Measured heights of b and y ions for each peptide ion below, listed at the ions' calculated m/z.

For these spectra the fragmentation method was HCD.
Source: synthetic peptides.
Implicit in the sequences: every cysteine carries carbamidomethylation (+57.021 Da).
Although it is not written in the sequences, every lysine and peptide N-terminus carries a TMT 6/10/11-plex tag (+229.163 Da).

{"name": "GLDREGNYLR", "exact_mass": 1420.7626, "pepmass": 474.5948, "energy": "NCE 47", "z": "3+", "moz": [175.119,287.192,288.203,336.206,400.276,400.727,429.238,451.266,454.241,486.259,515.303,565.309,567.791,622.331,624.333,751.373,971.511], "h": [100,42,19,9,32,4,10,14,10,36,48,6,2,27,2,14,3], "label": ["y1","b1","y2","b4++","b2","b5++","b6++","y3","y7++","b7++","b3","y4","b8++","y5","b9++","y6","b7"]}

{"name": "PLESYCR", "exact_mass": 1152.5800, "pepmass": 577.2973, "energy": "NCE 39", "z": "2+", "moz": [175.119,293.126,327.223,335.150,440.307,498.213,569.350,585.245,656.382,714.288,819.445,827.372], "h": [100,3,5,16,37,10,80,86,93,25,46,20], "label": ["y1","y4++","b1","y2","b2","y3","b3","y4","b4","y5","b5","y6"]}

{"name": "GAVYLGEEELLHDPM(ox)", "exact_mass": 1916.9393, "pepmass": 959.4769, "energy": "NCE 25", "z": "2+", "moz": [263.106,358.229,378.133,457.297,515.192,620.361,628.276,733.445,741.360,770.914,790.466,828.428,876.954,919.509,1048.551,1177.594,1290.678,1403.762,1540.821,1655.848], "h": [23,2,7,4,14,3,3,4,1,17,1,100,3,3,2,4,5,7,1,2], "label": ["y2","b2","y3","b3","y4","b4","y5","b5","y6","b12++","b6","b13++","b14++","b7","b8","b9","b10","b11","b12","b13"]}

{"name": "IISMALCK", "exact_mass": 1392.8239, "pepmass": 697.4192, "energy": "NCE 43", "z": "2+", "moz": [343.254,376.276,456.338,536.306,543.370,649.390,674.411,720.428,745.448,851.468,858.532,938.500,1018.563,1051.584], "h": [100,36,40,43,43,22,25,19,31,8,9,18,2,12], "label": ["b1","y1","b2","y2","b3","y3","b4","y4","b5","y5","b6","y6","b7","y7"]}